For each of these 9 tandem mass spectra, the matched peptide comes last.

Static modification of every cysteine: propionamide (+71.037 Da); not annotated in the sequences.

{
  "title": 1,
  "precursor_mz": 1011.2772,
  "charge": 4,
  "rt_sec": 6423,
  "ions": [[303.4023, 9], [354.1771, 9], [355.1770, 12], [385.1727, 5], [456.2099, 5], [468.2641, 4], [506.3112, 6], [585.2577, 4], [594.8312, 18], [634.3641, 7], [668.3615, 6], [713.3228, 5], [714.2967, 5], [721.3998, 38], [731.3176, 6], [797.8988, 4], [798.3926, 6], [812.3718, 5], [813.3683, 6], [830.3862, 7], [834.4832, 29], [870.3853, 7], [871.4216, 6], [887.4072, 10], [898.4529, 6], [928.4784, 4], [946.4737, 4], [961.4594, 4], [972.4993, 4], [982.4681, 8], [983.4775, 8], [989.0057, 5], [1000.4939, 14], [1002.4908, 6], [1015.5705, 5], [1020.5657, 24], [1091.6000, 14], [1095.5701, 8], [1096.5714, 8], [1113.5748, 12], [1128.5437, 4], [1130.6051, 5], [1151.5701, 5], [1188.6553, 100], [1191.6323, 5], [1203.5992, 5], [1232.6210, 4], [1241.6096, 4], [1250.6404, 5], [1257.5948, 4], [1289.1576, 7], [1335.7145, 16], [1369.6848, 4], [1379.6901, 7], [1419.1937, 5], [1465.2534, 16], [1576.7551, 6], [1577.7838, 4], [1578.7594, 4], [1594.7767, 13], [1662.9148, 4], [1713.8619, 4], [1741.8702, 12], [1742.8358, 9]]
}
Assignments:
506.3112	y_4
634.3641	y_5 +Q
721.3998	y_6 +S
834.4832	y_7 +I
1020.5657	y_8 +W
1091.6000	y_9 +A
1188.6553	y_10 +P
594.8312	y_10 2+
1335.7145	y_11 +F
668.3615	y_11 2+
1465.2534	y_25 2+
731.3176	b_7
830.3862	b_8 +V
887.4072	b_9 +G
1000.4939	b_10 +L
1113.5748	b_11 +L
385.1727	b_4-NH3
456.2099	b_5-NH3
585.2577	b_6-NH3
713.3228	b_7-H2O
714.2967	b_7-NH3
812.3718	b_8-H2O
813.3683	b_8-NH3
870.3853	b_9-NH3
982.4681	b_10-H2O
983.4775	b_10-NH3
1095.5701	b_11-H2O
1096.5714	b_11-NH3
1419.1937	b_26-NH3 2+
972.4993	a_10
354.1771	int. PQQ
355.1770	int. PAW
468.2641	int. PAWI
Peptide call: QSSVAEEVGLLPQQIQAVRDDVESQFPAWISQFLAR
Confidence in the match: 0.90
Modified residues: none
Intensity explained: 72%
Cleavages seen: 13 of 35
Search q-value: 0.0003
Observed mass: 4041.080 Da

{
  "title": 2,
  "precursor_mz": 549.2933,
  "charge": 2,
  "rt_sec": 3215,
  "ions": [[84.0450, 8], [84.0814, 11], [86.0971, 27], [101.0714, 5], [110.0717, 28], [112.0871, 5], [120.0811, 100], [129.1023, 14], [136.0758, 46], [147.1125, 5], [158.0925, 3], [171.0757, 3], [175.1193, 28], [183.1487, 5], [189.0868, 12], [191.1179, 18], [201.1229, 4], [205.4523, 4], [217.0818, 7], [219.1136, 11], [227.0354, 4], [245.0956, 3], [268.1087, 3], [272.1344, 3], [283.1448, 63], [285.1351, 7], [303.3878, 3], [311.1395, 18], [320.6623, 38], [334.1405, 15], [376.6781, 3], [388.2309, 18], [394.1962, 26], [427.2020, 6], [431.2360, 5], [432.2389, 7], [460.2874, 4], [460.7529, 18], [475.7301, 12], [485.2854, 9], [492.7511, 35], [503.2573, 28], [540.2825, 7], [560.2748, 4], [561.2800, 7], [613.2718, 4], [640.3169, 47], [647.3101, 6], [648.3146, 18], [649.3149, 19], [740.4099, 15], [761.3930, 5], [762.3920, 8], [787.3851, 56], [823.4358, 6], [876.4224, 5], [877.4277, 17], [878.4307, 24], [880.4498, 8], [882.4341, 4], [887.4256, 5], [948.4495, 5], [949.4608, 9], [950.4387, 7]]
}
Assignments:
175.1193	y_1 +R
427.2020	y_3 +HD
540.2825	y_4 +L
740.4099	y_6 +SL
887.4256	y_7 +M[Oxidation]
492.7511	y_8 2+ +P
158.0925	y_1-NH3
272.1344	y_2-H2O
823.4358	y_7-CH4SO
460.7529	y_8-CH4SO 2+
183.1487	a_2
86.0971	imm L/I
110.0717	imm H
112.0871	imm R-NH3
Peptide call: LPM[Oxidation]SLLHDR
Confidence in the match: 0.99
Modified residues: oxidation on M3
Intensity explained: 20%
Cleavages seen: 6 of 8
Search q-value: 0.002
Observed mass: 1096.572 Da

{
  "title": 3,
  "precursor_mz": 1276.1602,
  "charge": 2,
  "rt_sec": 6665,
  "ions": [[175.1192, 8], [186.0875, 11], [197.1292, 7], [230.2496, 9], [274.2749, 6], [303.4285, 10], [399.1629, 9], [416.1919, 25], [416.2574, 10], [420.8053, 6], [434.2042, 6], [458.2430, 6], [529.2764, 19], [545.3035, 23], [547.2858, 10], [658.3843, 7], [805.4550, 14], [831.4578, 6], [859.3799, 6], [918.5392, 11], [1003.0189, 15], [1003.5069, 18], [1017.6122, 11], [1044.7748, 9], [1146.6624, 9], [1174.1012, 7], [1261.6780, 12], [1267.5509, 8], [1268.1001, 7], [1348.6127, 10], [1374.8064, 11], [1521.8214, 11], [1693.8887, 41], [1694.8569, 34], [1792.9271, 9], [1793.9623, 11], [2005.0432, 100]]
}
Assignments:
175.1192	y_1 +R
416.2574	y_3 +LQ
545.3035	y_4 +E
658.3843	y_5 +I
805.4550	y_6 +F
918.5392	y_7 +L
1017.6122	y_8 +V
1146.6624	y_9 +E
1261.6780	y_10 +D
1521.8214	y_12 +FL
1693.8887	y_14 +GD
1792.9271	y_15 +V
2005.0432	y_17 +PD
1003.0189	y_17 2+
186.0875	b_2 +AN
434.2042	b_4 +FT
547.2858	b_5 +L
416.1919	b_4-H2O
529.2764	b_5-H2O
Peptide call: ANFTLPDVGDFLDEVLFIELQR
Confidence in the match: 0.99
Modified residues: none
Intensity explained: 66%
Cleavages seen: 15 of 21
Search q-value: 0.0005
Observed mass: 2550.306 Da

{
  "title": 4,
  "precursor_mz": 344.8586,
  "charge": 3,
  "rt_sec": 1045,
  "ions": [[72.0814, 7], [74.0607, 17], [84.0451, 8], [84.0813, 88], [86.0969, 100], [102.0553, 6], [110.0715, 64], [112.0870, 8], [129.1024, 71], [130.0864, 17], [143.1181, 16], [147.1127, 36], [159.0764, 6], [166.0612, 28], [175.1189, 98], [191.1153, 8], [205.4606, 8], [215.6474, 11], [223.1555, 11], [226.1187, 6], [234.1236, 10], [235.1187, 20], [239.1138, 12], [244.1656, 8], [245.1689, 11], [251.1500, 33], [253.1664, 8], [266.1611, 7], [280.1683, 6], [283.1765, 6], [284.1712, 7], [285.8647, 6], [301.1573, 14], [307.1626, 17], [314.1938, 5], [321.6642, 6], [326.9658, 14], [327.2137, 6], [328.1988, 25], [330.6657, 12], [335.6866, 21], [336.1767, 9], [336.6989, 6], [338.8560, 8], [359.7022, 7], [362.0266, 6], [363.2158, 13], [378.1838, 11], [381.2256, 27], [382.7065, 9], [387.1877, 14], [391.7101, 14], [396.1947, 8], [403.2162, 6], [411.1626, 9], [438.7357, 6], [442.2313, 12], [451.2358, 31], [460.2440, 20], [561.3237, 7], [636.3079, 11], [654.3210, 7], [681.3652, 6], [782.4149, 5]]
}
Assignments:
147.1127	y_1 +K
74.0607	y_1 2+
284.1712	y_2 +H
381.2256	y_3 +P
191.1153	y_3 2+
681.3652	y_6 +GDK
782.4149	y_7 +T
391.7101	y_7 2+
460.2440	y_8 2+ +H
307.1626	y_8 3+
251.1500	b_2 +IH
129.1024	y_1-H2O
130.0864	y_1-NH3
266.1611	y_2-H2O
363.2158	y_3-H2O
382.7065	y_7-H2O 2+
451.2358	y_8-H2O 2+
223.1555	a_2
338.8560	precursor-H2O 3+
411.1626	int. HTGD
84.0813	imm K-NH3
86.0969	imm L/I
110.0715	imm H
Peptide call: IHTGDKPHK
Confidence in the match: 0.99
Modified residues: none
Intensity explained: 55%
Cleavages seen: 6 of 8
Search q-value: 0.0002
Observed mass: 1031.554 Da

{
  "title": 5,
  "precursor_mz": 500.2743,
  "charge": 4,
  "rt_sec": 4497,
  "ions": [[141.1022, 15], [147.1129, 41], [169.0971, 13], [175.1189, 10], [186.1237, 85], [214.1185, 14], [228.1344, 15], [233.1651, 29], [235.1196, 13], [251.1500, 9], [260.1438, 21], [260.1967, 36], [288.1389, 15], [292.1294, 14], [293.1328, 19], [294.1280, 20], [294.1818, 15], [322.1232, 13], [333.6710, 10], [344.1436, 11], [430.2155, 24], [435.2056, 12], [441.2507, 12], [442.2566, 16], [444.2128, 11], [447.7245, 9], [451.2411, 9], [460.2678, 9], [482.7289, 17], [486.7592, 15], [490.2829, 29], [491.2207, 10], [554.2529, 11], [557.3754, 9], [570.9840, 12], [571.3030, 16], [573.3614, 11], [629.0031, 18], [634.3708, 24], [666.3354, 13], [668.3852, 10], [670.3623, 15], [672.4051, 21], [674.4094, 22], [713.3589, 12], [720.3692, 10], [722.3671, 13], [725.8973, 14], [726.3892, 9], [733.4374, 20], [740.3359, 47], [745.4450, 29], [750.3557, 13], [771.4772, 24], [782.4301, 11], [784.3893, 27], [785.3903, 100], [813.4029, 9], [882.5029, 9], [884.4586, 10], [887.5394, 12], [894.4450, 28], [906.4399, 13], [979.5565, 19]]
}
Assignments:
147.1129	y_1 +K
260.1967	y_2 +I
573.3614	y_5 +IAE
674.4094	y_6 +T
745.4450	y_7 +A
882.5029	y_8 +H
979.5565	y_9 +P
490.2829	y_9 2+
668.3852	y_12 2+ +KVE
725.8973	y_13 2+ +D
782.4301	y_14 2+ +L
570.9840	y_15 3+ +F
629.0031	y_16 3+ +C
288.1389	b_2 +LC
435.2056	b_3 +F
713.3589	b_12 2+
260.1438	a_2
Peptide call: LCFLDKVEPHATIAEIK
Confidence in the match: 0.99
Modified residues: only the fixed ones
Intensity explained: 27%
Cleavages seen: 12 of 16
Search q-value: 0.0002
Observed mass: 1997.068 Da

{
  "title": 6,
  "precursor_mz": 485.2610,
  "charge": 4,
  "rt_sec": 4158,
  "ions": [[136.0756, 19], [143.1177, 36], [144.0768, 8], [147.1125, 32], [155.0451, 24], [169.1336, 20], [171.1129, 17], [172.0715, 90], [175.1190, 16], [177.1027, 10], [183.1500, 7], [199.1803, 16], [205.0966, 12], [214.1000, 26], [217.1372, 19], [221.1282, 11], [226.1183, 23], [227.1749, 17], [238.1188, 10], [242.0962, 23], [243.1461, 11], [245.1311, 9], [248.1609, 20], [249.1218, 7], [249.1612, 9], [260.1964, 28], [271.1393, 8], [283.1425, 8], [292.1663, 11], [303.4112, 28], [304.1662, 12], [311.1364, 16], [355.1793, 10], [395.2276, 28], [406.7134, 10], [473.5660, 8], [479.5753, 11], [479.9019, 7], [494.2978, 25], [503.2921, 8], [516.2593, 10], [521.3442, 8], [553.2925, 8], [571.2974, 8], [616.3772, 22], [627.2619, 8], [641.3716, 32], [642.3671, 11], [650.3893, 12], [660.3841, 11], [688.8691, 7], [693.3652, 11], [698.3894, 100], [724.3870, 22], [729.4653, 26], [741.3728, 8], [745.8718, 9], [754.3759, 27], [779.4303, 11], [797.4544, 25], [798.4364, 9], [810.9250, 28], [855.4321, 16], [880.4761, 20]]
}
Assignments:
147.1125	y_1 +K
521.3442	y_4 +FKV
650.3893	y_5 +E
779.4303	y_6 +E
880.4761	y_7 +T
553.2925	y_9 2+ +PQ
688.8691	y_11 2+ +RD
754.3759	y_12 2+ +M
810.9250	y_13 2+ +I
205.0966	b_2 +FG
745.8718	y_12-NH3 2+
571.2974	b_10-H2O 2+
177.1027	a_2
Peptide call: FGIIMRDPQTEEFKVK
Confidence in the match: 0.99
Modified residues: none
Intensity explained: 17%
Cleavages seen: 10 of 15
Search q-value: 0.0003
Observed mass: 1937.015 Da

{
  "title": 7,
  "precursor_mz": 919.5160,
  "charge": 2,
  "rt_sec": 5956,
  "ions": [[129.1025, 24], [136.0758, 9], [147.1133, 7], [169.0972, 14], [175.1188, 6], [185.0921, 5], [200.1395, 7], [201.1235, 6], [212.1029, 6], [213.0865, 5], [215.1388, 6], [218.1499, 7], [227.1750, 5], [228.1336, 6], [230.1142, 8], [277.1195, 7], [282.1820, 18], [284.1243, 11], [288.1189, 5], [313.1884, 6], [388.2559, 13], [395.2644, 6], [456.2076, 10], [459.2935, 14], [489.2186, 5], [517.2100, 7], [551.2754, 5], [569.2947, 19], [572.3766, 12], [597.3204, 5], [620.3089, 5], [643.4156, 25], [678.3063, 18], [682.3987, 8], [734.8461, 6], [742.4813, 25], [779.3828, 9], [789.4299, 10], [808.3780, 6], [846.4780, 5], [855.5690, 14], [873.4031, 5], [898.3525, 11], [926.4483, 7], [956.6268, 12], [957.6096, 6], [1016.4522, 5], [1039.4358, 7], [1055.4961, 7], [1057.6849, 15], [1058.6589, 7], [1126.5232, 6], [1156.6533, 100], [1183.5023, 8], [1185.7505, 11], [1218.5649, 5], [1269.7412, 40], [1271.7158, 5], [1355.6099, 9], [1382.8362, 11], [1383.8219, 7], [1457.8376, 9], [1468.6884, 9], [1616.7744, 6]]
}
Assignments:
175.1188	y_1 +R
620.3089	y_5
846.4780	y_7 +LI
1156.6533	y_10 +PNV
1269.7412	y_11 +L
1382.8362	y_12 +I
288.1189	b_3 +TAD
456.2076	b_5 +PA
569.2947	b_6 +I
551.2754	b_6-H2O
282.1820	int. PAI
284.1243	int. ADP
395.2644	int. PAIL
Peptide call: TADPAILPNVLICLASR
Confidence in the match: 0.90
Modified residues: only the fixed ones
Intensity explained: 34%
Cleavages seen: 7 of 16
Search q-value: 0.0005
Observed mass: 1837.017 Da

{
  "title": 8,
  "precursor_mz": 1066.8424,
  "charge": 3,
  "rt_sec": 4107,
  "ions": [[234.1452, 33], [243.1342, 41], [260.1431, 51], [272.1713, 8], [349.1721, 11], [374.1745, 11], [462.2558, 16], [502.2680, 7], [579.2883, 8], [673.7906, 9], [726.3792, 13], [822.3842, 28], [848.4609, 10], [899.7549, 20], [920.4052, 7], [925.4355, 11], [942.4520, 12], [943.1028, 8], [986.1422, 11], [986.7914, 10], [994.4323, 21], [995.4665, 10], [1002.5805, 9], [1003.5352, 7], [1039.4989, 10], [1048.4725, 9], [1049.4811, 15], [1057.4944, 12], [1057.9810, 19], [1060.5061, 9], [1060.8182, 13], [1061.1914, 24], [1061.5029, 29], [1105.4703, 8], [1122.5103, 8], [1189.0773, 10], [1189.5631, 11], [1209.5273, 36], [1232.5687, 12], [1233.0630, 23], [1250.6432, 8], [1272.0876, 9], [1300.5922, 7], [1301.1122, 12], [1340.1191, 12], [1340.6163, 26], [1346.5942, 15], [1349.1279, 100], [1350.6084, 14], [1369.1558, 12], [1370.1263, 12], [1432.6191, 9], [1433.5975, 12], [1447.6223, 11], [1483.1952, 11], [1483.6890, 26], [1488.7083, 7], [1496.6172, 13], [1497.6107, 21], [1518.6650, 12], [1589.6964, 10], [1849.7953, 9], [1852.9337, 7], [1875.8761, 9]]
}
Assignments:
234.1452	y_2 +SK
349.1721	y_3 +D
462.2558	y_4 +L
822.3842	y_8
994.4323	y_10 +GD
1122.5103	y_11 +Q
1209.5273	y_12 +S
1346.5942	y_13 +H
673.7906	y_13 2+
1447.6223	y_14 +T
1518.6650	y_15 +A
1589.6964	y_16 +A
1849.7953	y_18 +ME
1272.0876	y_25 2+
1300.5922	y_26 2+ +G
1349.1279	y_27 2+ +P
942.4520	y_28 3+ +K
243.1342	b_2 +LE
374.1745	b_3 +M
502.2680	b_4 +K
1250.6432	b_12
1852.9337	b_18
1189.0773	b_23 2+
1369.1558	b_27 2+
1483.1952	b_29 2+ +LD
1105.4703	y_11-NH3
1340.1191	y_27-H2O 2+
1340.6163	y_27-NH3 2+
1060.8182	precursor-H2O 3+
260.1431	int. MK
579.2883	int. PGPQAQ
1483.6890	b_29 2+ iso1
Peptide call: LEMKPGPQAQGLVMEAATHSQGDGSTDLDSK
Confidence in the match: 0.99
Modified residues: none
Intensity explained: 60%
Cleavages seen: 18 of 30
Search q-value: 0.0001
Observed mass: 3197.505 Da

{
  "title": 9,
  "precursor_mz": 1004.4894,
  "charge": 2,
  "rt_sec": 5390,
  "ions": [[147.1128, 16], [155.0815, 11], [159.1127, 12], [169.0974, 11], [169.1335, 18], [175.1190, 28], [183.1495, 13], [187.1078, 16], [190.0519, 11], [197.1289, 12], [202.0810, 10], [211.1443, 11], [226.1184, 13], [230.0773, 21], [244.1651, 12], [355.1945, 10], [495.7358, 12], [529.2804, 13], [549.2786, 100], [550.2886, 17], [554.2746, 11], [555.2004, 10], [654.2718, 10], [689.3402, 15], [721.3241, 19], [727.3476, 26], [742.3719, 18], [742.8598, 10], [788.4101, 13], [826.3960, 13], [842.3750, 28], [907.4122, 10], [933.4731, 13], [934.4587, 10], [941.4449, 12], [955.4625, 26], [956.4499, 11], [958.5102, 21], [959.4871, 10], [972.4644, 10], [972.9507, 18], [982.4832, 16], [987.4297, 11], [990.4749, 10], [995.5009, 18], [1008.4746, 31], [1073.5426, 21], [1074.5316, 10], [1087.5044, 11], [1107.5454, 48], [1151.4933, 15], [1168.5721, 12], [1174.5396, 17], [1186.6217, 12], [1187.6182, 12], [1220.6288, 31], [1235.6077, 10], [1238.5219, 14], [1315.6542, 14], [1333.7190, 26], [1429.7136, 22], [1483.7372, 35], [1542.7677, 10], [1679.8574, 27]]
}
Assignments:
175.1190	y_1 +R
689.3402	y_5
788.4101	y_6 +V
958.5102	y_8 +GI
1073.5426	y_9 +D
1186.6217	y_10 +I
1429.7136	y_12 +DQ
1187.6182	y_10 iso1
Peptide call: M[Oxidation]NGFIDQIDGIVHFETR
Confidence in the match: 0.90
Modified residues: oxidation on M1
Intensity explained: 13%
Cleavages seen: 7 of 16
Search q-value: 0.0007
Observed mass: 2006.964 Da

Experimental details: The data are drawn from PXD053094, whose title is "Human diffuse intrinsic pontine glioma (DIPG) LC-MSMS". In terms of species, the sample is from Homo sapiens. Sample details: material: anti-Flag immunoprecipitate from whole-cell lysate; extract: Flag affinity pull-down, SDS-PAGE gel bands. The digesting enzyme was trypsin. Spectra from Q Exactive HF, fragmentation method HCD.